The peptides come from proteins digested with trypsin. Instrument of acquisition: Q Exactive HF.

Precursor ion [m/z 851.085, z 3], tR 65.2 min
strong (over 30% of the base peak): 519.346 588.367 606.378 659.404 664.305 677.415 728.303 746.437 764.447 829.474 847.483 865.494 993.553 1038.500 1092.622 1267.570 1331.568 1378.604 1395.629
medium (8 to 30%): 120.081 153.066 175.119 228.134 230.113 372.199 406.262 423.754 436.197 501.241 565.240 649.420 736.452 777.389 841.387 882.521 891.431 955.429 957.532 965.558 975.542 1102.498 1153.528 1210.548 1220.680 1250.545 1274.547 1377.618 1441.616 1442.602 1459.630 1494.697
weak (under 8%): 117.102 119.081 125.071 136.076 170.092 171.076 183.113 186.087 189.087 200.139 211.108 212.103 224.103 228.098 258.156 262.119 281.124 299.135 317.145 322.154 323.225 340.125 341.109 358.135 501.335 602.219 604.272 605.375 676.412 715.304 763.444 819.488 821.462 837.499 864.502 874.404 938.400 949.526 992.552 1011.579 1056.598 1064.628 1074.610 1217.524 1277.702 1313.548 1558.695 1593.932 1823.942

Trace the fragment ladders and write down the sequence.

Neutral mass 2550.233 Da (precursor m/z 851.085, 3+).

Start at 19.018 (water plus a proton) and follow the y series from the C-terminus:
y1 175.119: +156.101 = R
y2 322.154: +147.035 = M(+15.99)
y3 436.197: +114.043 = N
y4 565.240: +129.043 = E
y5 728.303: +163.063 = Y
y6 841.387: +113.084 = L/I
y7 955.429: +114.042 = N
y8 1102.498: +147.069 = F
y9 1217.524: +115.026 = D
y10 1274.547: +57.023 = G
y11 1331.568: +57.021 = G
y12 1459.630: +128.062 = Q
y13 1558.695: +99.065 = V
Mass difference, last y ion to MH+: 992.55 = an unread stretch

The b-ion series, read from the N-terminus, with a start of 1.007 (one proton):
b1 406.262: +405.255 = T with the terminal +304.21
b2 519.346: +113.084 = L/I
b3 606.378: +87.032 = S
b4 677.415: +71.037 = A
b5 764.447: +87.032 = S
b6 865.494: +101.047 = T
b7 993.553: +128.059 = Q
b8 1092.622: +99.069 = V
b9 1220.680: +128.058 = Q
b10 1277.702: +57.022 = G
b? 1823.942: +546.240 = an unread stretch

This spectrum was matched to [+304.2071]-TISASTQVQGGDFNLYENM[+15.9949]R, which has a computed mass of 2550.235 Da. The ladders do not distinguish L from I.

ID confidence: 99%
Annotation:
  120.081 immonium F
  136.076 immonium Y
  153.066 y2-NH3²⁺
  171.076 int. ST-H2O
  175.119 y1
  186.087 int. QG
  189.087 int. ST
  200.139 int. QV-CO
  212.103 int. TQ-H2O
  228.134 int. QV
  230.113 int. TQ
  258.156 y2-CH4SO
  262.119 int. FN
  299.135 int. STQ-H2O
  317.145 int. STQ
  322.154 y2
  358.135 int. QGGD
  372.199 y3-CH4SO
  406.262 b1
  436.197 y3
  501.241 y4-CH4SO
  501.335 b2-H2O
  519.346 b2
  565.240 y4
  588.367 b3-H2O
  606.378 b3
  649.420 a4
  659.404 b4-H2O
  664.305 y5-CH4SO
  677.415 b4
  728.303 y5
  736.452 a5
  746.437 b5-H2O
  764.447 b5
  777.389 y6-CH4SO
  837.499 a6
  841.387 y6
  847.483 b6-H2O
  865.494 b6
  891.431 y7-CH4SO
  938.400 y7-NH3
  955.429 y7
  965.558 a7
  975.542 b7-H2O
  993.553 b7
  1038.500 y8-CH4SO
  1064.628 a8
  1074.610 b8-H2O
  1092.622 b8
  1102.498 y8
  1153.528 y9-CH4SO
  1210.548 y10-CH4SO
  1217.524 y9
  1220.680 b9
  1267.570 y11-CH4SO
  1274.547 y10
  1277.702 b10
  1313.548 y11-H2O
  1331.568 y11
  1395.629 y12-CH4SO
  1441.616 y12-H2O
  1442.602 y12-NH3
  1459.630 y12
  1494.697 y13-CH4SO
  1558.695 y13
  1823.942 b15